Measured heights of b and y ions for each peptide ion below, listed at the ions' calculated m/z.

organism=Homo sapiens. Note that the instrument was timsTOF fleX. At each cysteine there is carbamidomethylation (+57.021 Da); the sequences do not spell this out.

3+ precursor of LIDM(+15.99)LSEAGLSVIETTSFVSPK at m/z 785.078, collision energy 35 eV
> 866.462;100% y8
> 995.504;95% y9
> 765.414;76% y7
> 554.798;74% y10++
> 489.238;66% b4
> 946.455;61% b9
> 889.434;56% b8
> 244.166;52% y2
> 818.396;52% b7
> 1245.640;50% b12
> 1059.539;49% b10
> 604.332;47% y11++
> 689.354;46% b6
> 331.198;44% y3
> 342.202;44% b3
> 577.334;41% y5
> 602.322;33% b5
> 1146.571;32% b11
> 768.419;30% y15++
> 1294.689;28% y12
> 1207.657;27% y11
> 664.366;25% y6
> 383.211;24% y7++
> 1108.589;23% y10

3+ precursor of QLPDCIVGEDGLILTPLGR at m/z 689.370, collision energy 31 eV
> 620.848;100% y12++
> 543.325;77% y5
> 939.599;71% y9
> 442.277;54% y4
> 1184.525;50% b11
> 656.409;28% y6
> 614.260;27% b5
> 1012.477;24% b9
> 769.493;23% y7

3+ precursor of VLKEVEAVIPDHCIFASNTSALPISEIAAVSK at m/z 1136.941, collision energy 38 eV
> 1106.059;100% b20++
> 569.366;84% b5
> 475.287;76% y5
> 1012.019;76% b18++
> 470.297;70% b4
> 333.213;68% y3
> 1214.612;61% y23++
> 1198.120;59% b22++
> 1014.583;58% y10
> 769.445;57% b7
> 804.446;49% y8
> 1285.736;49% y13
> 954.998;46% b17++
> 868.514;34% b8
> 981.598;34% b9
> 1198.704;24% y12

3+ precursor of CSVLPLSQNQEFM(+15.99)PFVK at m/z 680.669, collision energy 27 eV
> 784.406;100% y6
> 347.138;98% b3
> 637.338;98% y5
> 460.222;77% b4
> 557.275;60% b5
> 790.893;55% y13++
> 670.359;54% b6
> 913.449;54% y7
> 490.302;51% y4
> 885.450;45% b8
> 1155.550;34% y9
> 1041.507;14% y8

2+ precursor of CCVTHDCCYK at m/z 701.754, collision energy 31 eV
> 745.264;100% y5
> 773.271;88% b6
> 1242.470;80% y9
> 882.323;70% y6
> 983.371;60% y7
> 1093.332;60% b8
> 1256.395;60% b9
> 420.137;40% b3
> 1082.439;40% y8
> 630.237;15% y4

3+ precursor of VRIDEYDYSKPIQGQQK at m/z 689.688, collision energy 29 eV
> 798.447;100% y7
> 507.291;96% y9++
> 891.421;94% b7
> 588.310;91% y5
> 683.836;87% b11++
> 635.309;82% b10++
> 646.336;81% y11++
> 460.251;73% y4
> 776.394;60% b6
> 613.330;59% b5
> 403.230;57% y3
> 1054.484;56% b8
> 701.394;54% y6
> 832.918;51% b14++
> 1013.574;41% y9
> 926.542;27% y8
> 792.389;26% y13++
> 1141.516;25% b9
> 1269.611;12% b10

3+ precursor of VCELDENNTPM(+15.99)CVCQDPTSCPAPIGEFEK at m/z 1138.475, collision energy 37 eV
> 609.288;100% y5
> 1075.436;73% b9
> 1169.994;72% y20++
> 746.303;70% b6
> 494.261;66% y9++
> 819.425;58% y7
> 918.401;53% y16++
> 974.388;12% b8
> 1147.545;10% y10

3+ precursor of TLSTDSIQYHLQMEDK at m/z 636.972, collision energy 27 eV
> 847.888;100% y14++
> 753.848;67% y12++
> 522.223;64% y4
> 763.365;60% y6
> 1009.484;39% b9
> 1063.488;35% y8
> 302.171;34% b3
> 804.372;29% y13++

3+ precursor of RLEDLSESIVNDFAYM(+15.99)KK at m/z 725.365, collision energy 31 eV
> 1014.491;100% b17++
> 714.378;96% b6
> 843.421;95% b7
> 516.745;88% y8++
> 930.453;82% b8
> 566.279;80% y9++
> 571.806;68% b10++
> 1032.482;68% y8
> 627.346;66% b5
> 514.262;63% b4
> 656.344;63% y5
> 686.341;62% b12++
> 585.307;59% y4
> 622.821;59% y10++
> 1131.550;58% y9
> 918.439;51% y7
> 1142.605;47% b10
> 1043.537;39% b9
> 803.412;13% y6

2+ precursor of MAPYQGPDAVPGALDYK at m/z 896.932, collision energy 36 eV
> 463.201;100% b4
> 763.398;87% y7
> 591.260;58% b5
> 1202.605;58% y12
> 648.281;55% b6
> 1145.584;55% y11
> 1127.519;53% b11
> 666.346;48% y6
> 933.504;40% y9
> 1330.664;35% y13
> 1030.466;30% b10
> 860.361;29% b8

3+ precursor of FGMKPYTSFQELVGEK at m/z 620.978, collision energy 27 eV
> 594.281;100% b10++
> 802.430;97% y7
> 658.803;68% b11++
> 413.202;56% b7++
> 674.372;54% y6
> 1036.531;49% y9
> 949.499;48% y8
> 715.345;41% b12++
> 825.396;39% b7
> 545.329;37% y5
> 724.349;36% b6
> 912.428;34% b8
> 336.138;28% b3
> 1059.497;20% b9
> 432.245;17% y4
> 763.398;8% y13++

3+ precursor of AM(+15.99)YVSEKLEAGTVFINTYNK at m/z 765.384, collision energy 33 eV
> 998.531;100% y8
> 828.421;78% b15++
> 424.219;69% y3
> 499.769;59% y8++
> 957.004;59% y17++
> 1156.600;55% y10
> 598.287;53% b11++
> 825.381;53% b7
> 1067.508;53% b9
> 863.954;52% y15++
> 481.212;49% b4
> 752.394;48% y6
> 907.470;48% y16++
> 648.811;46% b12++
> 938.465;46% b8
> 534.258;43% b9++
> 698.345;43% b13++
> 1038.536;41% y18++
> 568.244;37% b5
> 639.310;37% y5
> 899.462;28% y7
> 1227.637;27% y11

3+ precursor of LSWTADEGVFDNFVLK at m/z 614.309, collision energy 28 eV
> 491.274;100% y8++
> 441.740;95% y7++
> 803.357;79% b7
> 820.901;76% y14++
> 1038.562;74% y9
> 959.447;72% b9
> 981.540;70% y8
> 882.472;66% y7
> 735.404;60% y6
> 860.378;59% b8
> 506.334;53% y4
> 674.314;52% b6
> 488.250;43% b4
> 620.377;12% y5